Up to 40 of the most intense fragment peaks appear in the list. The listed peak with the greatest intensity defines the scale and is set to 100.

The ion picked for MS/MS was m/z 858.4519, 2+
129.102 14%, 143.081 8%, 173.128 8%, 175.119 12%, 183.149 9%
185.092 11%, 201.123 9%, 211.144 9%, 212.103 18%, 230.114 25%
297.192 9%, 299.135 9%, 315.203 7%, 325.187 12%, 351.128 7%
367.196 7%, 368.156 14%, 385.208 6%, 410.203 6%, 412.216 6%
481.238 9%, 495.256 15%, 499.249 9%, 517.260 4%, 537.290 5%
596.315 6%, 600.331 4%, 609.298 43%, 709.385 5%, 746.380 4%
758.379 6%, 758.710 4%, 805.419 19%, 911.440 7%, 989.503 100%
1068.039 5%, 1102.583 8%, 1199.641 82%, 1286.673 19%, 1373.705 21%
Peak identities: 175.12 (y1 +R); 609.30 (y5); 805.42 (y7 +PV); 989.50 (y9 +PS); 495.26 (y9++); 1102.58 (y10 +L); 1199.64 (y11 +P); 1286.67 (y12 +S); 1373.71 (y13 +S); 143.08 (b2 +AA); 230.11 (b3 +S); 517.26 (b6 +LSS); 212.10 (b3-H2O); 325.19 (b4-H2O); 412.22 (b5-H2O); 499.25 (b6-H2O); 709.39 (b8-H2O); 173.13 (int SL-CO); 183.15 (int PL-CO); 185.09 (int SP); 201.12 (int SL); 211.14 (int PL); 385.21 (int LSSP)
Sequence: AASLSSPLPSPVPSSYR (prob. 99%)
PTMs: none | Explained intensity: 79% | Precursor neutral mass: 1714.889 Da | Residues whose order the peaks leave open: P9-S10, P11-V12, P13-Y16

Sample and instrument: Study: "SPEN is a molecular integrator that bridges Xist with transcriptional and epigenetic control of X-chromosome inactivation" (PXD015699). The sample was sourced from Mus musculus. Sample details: material: nuclear extract; extract: GFP-trap immunoprecipitate. Digestion enzyme: trypsin. These are HCD spectra acquired on Q Exactive HF-X.